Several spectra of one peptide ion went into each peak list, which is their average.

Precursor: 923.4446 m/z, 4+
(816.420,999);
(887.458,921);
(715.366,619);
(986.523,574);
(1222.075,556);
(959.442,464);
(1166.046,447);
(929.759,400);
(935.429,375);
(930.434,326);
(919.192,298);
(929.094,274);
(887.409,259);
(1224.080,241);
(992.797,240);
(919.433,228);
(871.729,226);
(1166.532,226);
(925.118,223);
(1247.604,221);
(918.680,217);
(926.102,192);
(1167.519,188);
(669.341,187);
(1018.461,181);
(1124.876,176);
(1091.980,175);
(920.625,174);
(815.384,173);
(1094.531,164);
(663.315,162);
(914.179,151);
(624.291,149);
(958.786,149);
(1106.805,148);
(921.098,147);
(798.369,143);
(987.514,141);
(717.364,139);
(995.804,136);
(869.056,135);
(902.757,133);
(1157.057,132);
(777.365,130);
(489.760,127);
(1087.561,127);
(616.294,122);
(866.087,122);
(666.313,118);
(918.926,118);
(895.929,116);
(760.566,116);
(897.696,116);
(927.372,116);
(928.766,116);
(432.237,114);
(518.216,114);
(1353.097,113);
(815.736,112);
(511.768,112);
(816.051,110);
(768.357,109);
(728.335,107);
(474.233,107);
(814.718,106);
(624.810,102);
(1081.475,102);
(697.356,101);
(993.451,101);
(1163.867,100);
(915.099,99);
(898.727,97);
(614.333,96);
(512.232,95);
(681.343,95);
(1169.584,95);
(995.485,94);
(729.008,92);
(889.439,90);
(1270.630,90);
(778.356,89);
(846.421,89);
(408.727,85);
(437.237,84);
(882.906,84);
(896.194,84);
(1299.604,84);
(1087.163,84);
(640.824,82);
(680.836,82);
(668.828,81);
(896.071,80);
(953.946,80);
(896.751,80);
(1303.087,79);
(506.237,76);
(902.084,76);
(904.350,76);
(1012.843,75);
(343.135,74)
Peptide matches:
1. KHTAPGVLSMAN(deam)AGPN(deam)TN(deam)GSQFFIC(cam)TVATPWLDGK	fair
2. KHTAPGVLSMAN(deam)AGPNTN(deam)GSQ(deam)FFIC(cam)TVATPWLDGK	speculative
The site of the modification is ambiguous.
Annotated peaks for the first candidate:
  816.420 y7
  887.458 y8
  715.366 y6
  986.523 y9
  1166.046 b23 2+
  935.429 y16 2+
  919.192 precursor-NH3 4+
  992.797 b29 3+
  919.433 precursor-NH3 4+ M+1
  1166.532 b23 2+ M+1
  1247.604 y11
  1124.876 b32 3+
  815.384 b24 3+
  624.291 y11 2+
  987.514 y9 M+1
  717.364 b15 2+
  1157.057 b23-H2O 2+
  1087.561 y10
  918.926 precursor-H2O 4+
  432.237 y4
  1353.097 b26 2+
  511.768 b10 2+
  474.233 IC(cam)TV internal
  697.356 y6-H2O
  681.343 y12 2+ M+1
  408.727 y7 2+
  437.237 b9-H2O 2+
  882.906 b18 2+
  1299.604 y24 2+
  1087.163 b31 3+
  680.836 y12 2+
  668.828 b14 2+

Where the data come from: The biological source of the sample is Zea mays. Fragmentation method: CID.